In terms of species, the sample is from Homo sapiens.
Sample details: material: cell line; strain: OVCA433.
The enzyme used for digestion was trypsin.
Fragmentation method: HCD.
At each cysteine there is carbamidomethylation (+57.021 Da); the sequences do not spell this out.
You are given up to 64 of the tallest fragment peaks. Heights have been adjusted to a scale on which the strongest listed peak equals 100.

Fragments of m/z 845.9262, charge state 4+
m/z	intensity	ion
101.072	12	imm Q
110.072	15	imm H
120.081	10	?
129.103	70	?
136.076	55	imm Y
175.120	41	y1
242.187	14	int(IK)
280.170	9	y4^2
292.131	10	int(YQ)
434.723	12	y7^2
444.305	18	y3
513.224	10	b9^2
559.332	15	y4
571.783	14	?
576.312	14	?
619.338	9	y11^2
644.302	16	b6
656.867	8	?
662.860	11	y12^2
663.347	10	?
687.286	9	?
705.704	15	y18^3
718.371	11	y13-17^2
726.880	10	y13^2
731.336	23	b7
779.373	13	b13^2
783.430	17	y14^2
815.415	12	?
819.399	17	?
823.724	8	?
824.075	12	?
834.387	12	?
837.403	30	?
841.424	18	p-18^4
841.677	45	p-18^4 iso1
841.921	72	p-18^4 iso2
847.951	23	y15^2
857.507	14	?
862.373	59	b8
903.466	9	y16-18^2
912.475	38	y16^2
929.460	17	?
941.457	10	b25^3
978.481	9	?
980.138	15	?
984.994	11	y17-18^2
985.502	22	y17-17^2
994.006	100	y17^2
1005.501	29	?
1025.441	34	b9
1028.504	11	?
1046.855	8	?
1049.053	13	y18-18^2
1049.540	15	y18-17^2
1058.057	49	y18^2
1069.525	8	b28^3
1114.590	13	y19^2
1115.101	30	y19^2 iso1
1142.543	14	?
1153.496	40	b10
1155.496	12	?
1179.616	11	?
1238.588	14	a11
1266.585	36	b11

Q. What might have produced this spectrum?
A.
#1 SRAEAESMYQIKYEELQSLAGKHGDDLRR, probability 99%

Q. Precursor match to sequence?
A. Theoretical m/z = 845.9218, thus error = +5.3 ppm.